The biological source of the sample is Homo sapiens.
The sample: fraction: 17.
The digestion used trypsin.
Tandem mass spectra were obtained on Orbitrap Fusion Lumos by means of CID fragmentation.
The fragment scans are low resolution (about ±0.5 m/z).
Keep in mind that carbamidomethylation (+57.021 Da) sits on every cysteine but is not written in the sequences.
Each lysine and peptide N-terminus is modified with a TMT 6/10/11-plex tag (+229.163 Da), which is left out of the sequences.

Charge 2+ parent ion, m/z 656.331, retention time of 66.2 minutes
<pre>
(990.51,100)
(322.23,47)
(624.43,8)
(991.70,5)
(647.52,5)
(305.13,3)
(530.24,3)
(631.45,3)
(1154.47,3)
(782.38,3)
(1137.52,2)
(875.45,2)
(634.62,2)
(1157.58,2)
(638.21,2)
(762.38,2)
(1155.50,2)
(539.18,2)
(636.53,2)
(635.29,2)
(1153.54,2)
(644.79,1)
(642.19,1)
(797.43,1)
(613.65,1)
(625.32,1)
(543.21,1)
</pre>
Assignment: GNETMLDFR
Probability: 0.99
Lower-ranked matches: nothing close
Modified residues: only the fixed ones | Bond coverage: 6 of 8 | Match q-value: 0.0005 | From protein: Transcription initiation factor TFIID subunit 5 (TAF5, Q15542) | Residues: 293-301 | Organism: Homo sapiens | Order taken from the database: G1-E3
Explained peaks:
305.13  y2-NH3+
322.23  y2+
530.24  b3+
631.45  b4+
647.52  p-H2O++
762.38  b5+
782.38  y6+
875.45  b6+
990.51  b7+
991.70  b7+ M+1
1137.52  b8+